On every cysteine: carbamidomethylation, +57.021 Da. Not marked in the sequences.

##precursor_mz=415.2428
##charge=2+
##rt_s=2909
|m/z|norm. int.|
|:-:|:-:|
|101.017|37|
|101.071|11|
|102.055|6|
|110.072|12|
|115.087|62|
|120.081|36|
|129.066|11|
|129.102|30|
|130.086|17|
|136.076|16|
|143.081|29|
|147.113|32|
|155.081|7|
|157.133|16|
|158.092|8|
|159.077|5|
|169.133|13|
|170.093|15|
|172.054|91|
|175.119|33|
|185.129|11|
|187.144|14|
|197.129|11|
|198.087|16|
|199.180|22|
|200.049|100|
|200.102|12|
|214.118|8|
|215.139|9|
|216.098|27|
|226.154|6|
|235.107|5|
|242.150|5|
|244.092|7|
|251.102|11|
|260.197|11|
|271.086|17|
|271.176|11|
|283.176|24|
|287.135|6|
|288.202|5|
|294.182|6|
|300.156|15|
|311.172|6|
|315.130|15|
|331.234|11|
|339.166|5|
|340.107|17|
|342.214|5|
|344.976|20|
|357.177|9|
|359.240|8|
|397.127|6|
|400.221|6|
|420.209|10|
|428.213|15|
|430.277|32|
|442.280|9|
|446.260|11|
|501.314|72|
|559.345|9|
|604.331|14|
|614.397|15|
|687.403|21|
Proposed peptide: QAAIDAIK (60%); or DLAQAAIK (30%)
Ions assigned (first sequence): 147.11 [y1] | 129.10 [y1-H2O] | 130.09 [y1-NH3] | 200.10 [b2] | 101.07 [a1] | 446.26 [y4] | 260.20 [y2] | 331.23 [y3] | 559.35 [y5]

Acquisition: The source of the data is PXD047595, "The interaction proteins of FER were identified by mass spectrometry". Source organism: Arabidopsis thaliana. Sample details: genotype: FER-GFP transgenic; treatment: FER-GFP pull-down. Proteins were proteolysed with trypsin. The spectra come from Q Exactive Plus, and fragmentation was by HCD.